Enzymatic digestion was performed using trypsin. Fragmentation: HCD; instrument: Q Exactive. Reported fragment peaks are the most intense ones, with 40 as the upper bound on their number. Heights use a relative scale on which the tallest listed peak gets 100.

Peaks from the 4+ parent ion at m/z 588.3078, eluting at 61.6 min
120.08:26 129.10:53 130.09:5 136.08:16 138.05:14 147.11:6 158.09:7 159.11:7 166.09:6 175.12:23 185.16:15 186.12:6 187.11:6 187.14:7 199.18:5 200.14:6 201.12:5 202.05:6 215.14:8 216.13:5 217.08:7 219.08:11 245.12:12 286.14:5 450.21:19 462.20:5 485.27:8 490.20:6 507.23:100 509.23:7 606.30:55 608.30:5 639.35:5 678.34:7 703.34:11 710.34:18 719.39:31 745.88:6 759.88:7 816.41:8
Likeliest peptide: AM[+15.9949]KDAGISKSEIGDVILVGGMSR
Est. probability: 0.90
Close rivals: none
Chemical formula: C98H172N28O34S2; Calculated monoisotopic mass: 2349.2032 Da; Error: -0.5 ppm; Bond coverage: 10 of 22; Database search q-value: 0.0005; Neutral mass: 2349.202 Da; Residues whose order the peaks leave open: A1-M2, K3-D4, A5-I7, S8-D14, G20-S22
Fragment annotation:
* 507.23 = y5
* 606.30 = y6
* 719.39 = y7
* 175.12 = y1
* 450.21 = y4
* 710.34 = b14^2
* 245.12 = y2-NH3
* 703.34 = b7
* 219.08 = b2
* 816.41 = b16^2
* 759.88 = b15^2
* 158.09 = y1-NH3
* 217.08 = internal SE
* 490.20 = y5-NH3
* 201.12 = internal IS
* 286.14 = internal IGD
* 462.20 = b4
* 216.13 = internal SK